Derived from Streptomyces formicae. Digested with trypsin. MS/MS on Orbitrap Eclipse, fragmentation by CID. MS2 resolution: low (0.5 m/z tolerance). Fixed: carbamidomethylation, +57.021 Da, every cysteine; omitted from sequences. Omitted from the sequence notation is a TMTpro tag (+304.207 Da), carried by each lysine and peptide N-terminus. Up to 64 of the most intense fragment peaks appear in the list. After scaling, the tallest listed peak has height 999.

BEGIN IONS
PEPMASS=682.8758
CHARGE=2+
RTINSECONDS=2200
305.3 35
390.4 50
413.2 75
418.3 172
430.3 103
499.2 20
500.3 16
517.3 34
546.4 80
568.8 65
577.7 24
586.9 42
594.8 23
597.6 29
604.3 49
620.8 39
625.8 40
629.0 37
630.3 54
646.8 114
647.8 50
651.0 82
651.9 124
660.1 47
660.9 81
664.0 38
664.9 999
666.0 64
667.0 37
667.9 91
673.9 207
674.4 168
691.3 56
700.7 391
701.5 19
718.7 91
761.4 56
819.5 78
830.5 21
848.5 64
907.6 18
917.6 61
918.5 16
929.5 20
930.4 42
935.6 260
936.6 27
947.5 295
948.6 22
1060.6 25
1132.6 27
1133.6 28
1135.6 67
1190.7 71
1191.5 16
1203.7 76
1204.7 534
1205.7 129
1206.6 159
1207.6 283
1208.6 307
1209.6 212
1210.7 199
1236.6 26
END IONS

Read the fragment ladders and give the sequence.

The precursor's neutral mass is 1363.737 Da, given m/z 682.8758 and charge 2+.

y series | from C-terminus | start H2O + H+ (19.018):
y(n) 430.3: +411.3 = a stretch of undetermined residues
y(n) 517.3: +87.0 = S
y(n) 604.3: +87.0 = S
y(n) 691.3: +87.0 = S
y(n) 819.5: +128.2 = Q
y(n) 947.5: +128.0 = Q
From the last y ion to the whole peptide (MH+): 417.2 = L/I with the terminal +304.21

b-ion series, N-terminus onward, starting at 1.007 (a proton):
b1 418.3: +417.3 = L/I with the terminal +304.21
b2 546.4: +128.1 = Q
b3 674.4: +128.0 = Q
b4 761.4: +87.0 = S
b5 848.5: +87.1 = S
b6 935.6: +87.1 = S
b(n) 1190.7: +255.1 = perhaps R + V (order unknown)
Subtract the last b ion from the whole peptide (MH+, less water): 156.0 = R

The steps fix LQQSSS(255.1 Da)R, where a mass stands for residues that they leave open. L stands for leucine or isoleucine, which have the same mass.

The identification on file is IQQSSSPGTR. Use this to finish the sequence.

PGT weighs 255.122, for the gap of 255.1.
Its calculated mass is 1363.738 Da, and the precursor gives 1363.737.

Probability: 99%
Assigned peaks: 430.3: y4, 517.3: y5, 604.3: y6, 691.3: y7, 819.5: y8, 947.5: y9, 418.3: b1, 546.4: b2, 674.4: b3, 761.4: b4, 848.5: b5, 935.6: b6, 1190.7: b9, 413.2: y4-NH3, 929.5: y9-H2O, 930.4: y9-NH3, 830.5: b5-H2O, 917.6: b6-H2O, 390.4: a1, 673.9: p-H2O^2+, 936.6: b6 iso1, 948.6: y9 iso1